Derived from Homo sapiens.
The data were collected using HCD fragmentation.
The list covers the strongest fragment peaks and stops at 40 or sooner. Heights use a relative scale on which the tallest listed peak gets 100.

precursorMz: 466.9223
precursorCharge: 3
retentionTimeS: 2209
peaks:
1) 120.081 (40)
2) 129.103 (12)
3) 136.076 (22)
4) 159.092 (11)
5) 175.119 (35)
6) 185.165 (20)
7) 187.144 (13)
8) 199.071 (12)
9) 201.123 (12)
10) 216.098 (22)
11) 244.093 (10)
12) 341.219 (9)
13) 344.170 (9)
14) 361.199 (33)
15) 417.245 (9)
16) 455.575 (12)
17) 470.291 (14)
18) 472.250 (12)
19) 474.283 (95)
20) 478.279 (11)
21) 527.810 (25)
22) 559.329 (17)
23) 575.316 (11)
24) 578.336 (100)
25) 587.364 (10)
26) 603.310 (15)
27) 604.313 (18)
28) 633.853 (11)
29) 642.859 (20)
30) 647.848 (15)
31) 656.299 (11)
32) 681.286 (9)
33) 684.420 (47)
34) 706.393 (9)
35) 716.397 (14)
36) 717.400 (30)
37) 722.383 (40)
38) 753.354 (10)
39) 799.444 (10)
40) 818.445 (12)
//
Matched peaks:
y1+ +R	175.119
y2+ +W	361.199
y3+ +L	474.283
y4+ +I	587.364
y5+ +P	684.420
y6+ +D	799.444
y7++ +R	478.279
y8++ +V	527.810
y9++ +T	578.336
y10++ +E	642.859
b2+ +NE	244.093
y2-NH3+	344.170
y10-H2O++	633.853
b10-NH3++	604.313
a2+	216.098
TV internal	201.123
TVRD internal	472.250
imm W	159.092
Likeliest peptide: NETVRDPILWR, firm
Error: +2.5 ppm | Backbone bonds with an ion: 10 of 10 | Protein match: F-box only protein 4 (FBXO4, Q9UKT5) | Species: Homo sapiens